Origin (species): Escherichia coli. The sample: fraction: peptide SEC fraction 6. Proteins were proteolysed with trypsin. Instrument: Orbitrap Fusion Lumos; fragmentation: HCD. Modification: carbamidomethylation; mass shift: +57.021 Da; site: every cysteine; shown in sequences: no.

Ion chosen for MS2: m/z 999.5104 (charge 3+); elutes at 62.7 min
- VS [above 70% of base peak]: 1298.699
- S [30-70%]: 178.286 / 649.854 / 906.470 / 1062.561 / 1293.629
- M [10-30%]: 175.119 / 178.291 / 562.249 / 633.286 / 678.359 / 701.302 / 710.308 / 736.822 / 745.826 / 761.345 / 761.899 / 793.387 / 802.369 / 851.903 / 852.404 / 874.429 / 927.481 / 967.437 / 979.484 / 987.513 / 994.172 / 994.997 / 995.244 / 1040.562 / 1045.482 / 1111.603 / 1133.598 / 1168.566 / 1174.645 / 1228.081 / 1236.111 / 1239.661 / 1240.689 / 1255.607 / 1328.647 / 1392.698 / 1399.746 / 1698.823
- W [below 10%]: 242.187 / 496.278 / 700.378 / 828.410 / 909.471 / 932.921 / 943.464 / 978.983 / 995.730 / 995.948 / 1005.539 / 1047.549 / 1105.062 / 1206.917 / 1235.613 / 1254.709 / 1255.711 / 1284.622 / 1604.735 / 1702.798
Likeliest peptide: ESILAGEQVLAGAGDDATPTLLLQAEEER
Match probability: 90%
Chemical formula: C127H210N34O49
Calculated monoisotopic mass: 2995.4986 Da
Precursor error: +3.6 ppm
Share of listed intensity explained: 38%
Bond coverage: 13 of 28
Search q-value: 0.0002
Protein: Lysophospholipase L2 (pldB, P07000)
Residues: 243-271
Measured neutral mass: 2995.509 Da
Order not shown by the fragments: E1-Q8, G12-A13, G14-A17, P19-L21
Annotation: {"175.119": "y1", "496.278": "b5-H2O", "562.249": "y4", "633.286": "y5", "649.854": "y11++", "700.378": "y12++", "761.345": "y6", "828.410": "b8", "874.429": "y7", "909.471": "b9-H2O", "927.481": "b9", "943.464": "y18++", "978.983": "y19++", "979.484": "y19++ 13C", "987.513": "y8", "1040.562": "b10", "1111.603": "b11", "1239.661": "b13", "1298.699": "y11", "1399.746": "y12", "1698.823": "b18"}